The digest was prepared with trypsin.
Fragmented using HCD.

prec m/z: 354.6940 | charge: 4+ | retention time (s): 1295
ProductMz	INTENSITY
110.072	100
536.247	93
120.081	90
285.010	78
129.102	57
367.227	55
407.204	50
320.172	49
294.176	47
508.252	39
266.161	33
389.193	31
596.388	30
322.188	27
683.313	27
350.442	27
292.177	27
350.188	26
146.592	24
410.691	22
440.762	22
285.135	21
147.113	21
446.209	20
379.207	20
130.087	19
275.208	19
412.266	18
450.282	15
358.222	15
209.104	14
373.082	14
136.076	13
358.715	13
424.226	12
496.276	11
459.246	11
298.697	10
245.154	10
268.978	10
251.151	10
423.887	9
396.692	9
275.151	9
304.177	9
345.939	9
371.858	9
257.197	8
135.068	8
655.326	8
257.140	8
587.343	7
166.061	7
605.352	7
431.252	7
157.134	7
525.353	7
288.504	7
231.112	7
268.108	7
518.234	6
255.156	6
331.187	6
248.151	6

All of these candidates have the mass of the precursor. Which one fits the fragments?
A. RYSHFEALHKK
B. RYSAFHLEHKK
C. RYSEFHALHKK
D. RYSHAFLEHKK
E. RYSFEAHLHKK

C fits best. Count of matched b and y ions: 12 for A, 6 for B, 17 for C, 6 for D and 11 for E.

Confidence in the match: 99%
Ion assignments: 147.113 [y1+] | 275.208 [y2+] | 412.266 [y3+] | 525.353 [y4+] | 596.388 [y5+] | 298.697 [y5++] | 367.227 [y6++] | 245.154 [y6+++] | 440.762 [y7++] | 294.176 [y7+++] | 320.172 [b2+] | 407.204 [b3+] | 536.247 [b4+] | 683.313 [b5+] | 410.691 [b6++] | 446.209 [b7++] | 423.887 [b10+++] | 129.102 [y1-H2O+] | 130.087 [y1-NH3+] | 257.197 [y2-H2O+] | 358.715 [y6-NH3++] | 496.276 [y8-H2O++] | 389.193 [b3-H2O+] | 518.234 [b4-H2O+] | 292.177 [a2+] | 379.207 [a3+] | 508.252 [a4+] | 350.188 [parent-H2O++++] | 209.104 [int HA] | 251.151 [int LH] | 257.140 [int FH-CO] | 266.161 [int HK] | 285.135 [int FH] | 322.188 [int HAL] | 450.282 [int ALHK] | 459.246 [int HALH] | 110.072 [immonium H] | 120.081 [immonium F] | 136.076 [immonium Y] | 350.442 [parent-H2O++++ 13C]